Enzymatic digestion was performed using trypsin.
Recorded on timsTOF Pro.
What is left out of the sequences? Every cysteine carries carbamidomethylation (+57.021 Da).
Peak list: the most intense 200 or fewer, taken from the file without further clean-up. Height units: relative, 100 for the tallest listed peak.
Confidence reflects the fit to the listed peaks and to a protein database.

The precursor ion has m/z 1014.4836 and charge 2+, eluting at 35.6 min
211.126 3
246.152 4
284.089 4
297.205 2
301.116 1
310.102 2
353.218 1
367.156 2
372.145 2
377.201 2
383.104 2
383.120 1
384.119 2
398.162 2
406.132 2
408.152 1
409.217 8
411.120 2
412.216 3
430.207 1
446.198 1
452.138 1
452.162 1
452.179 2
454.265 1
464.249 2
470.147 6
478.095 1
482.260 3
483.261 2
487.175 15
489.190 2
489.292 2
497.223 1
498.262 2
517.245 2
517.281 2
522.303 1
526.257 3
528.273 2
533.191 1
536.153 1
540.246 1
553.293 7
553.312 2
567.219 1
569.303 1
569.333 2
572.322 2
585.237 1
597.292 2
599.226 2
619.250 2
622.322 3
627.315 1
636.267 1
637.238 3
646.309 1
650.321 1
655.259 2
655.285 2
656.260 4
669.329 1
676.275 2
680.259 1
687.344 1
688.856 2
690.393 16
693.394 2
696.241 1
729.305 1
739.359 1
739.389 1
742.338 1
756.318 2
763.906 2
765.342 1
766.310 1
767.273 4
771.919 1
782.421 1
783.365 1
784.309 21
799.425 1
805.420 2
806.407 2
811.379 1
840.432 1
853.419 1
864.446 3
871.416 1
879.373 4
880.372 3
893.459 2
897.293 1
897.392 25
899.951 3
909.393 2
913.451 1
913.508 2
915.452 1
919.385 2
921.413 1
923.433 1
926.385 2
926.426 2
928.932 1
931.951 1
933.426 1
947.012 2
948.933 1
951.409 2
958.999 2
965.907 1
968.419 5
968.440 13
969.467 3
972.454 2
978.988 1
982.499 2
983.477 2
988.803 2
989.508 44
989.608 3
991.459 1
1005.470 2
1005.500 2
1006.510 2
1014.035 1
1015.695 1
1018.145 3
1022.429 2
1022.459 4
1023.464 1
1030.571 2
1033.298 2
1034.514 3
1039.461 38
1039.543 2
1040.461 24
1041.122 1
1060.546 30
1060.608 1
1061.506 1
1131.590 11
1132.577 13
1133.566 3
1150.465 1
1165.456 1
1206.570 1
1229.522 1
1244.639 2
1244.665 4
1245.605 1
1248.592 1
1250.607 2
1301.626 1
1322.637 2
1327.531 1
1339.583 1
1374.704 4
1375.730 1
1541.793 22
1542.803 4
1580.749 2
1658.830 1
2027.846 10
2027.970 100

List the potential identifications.
1) NADADPAEIAAPSDPALYAR - high, 99%

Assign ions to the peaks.
246.15 -> y2 | 284.09 -> b3-NH3 | 301.12 -> b3 | 353.22 -> int IAAP | 372.15 -> b4 | 409.22 -> y3 | 470.15 -> b5-NH3 | 482.26 -> int PAEIA | 483.26 -> int PAEIA isotope | 487.18 -> b5 | 522.30 -> y4 | 553.29 -> int PAEIAA | 655.26 -> b7 | 687.34 -> y13++ | 690.39 -> y6 | 756.32 -> a8 | 766.31 -> b8-H2O | 767.27 -> b8-NH3 | 784.31 -> b8 | 805.42 -> y7 | 864.45 -> y17++ | 879.37 -> b9-H2O | 880.37 -> b9-H2O isotope | 897.39 -> b9 | 948.93 -> y19-NH3++ | 951.41 -> b10-NH3 | 968.44 -> b10 | 989.51 -> y9 | 1005.47 -> p-H2O++ | 1022.43 -> b11-NH3 | 1039.46 -> b11 | 1040.46 -> b11 isotope | 1060.55 -> y10 | 1131.59 -> y11 | 1244.67 -> y12 | 1541.79 -> y15 | 1542.80 -> y15 isotope | 2027.97 -> p

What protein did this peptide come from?
Inner membrane protein (CCNA_00072, A0A0H3C2N3), residues 2 to 21.

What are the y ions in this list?
y2, y3, y4, y6, y7, y9, y10, y11, y12, y13, y15 and y17.

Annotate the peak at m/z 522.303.
m/z 522.303 is identified as y4, representing the last 4 residues (LYAR), charge 1+.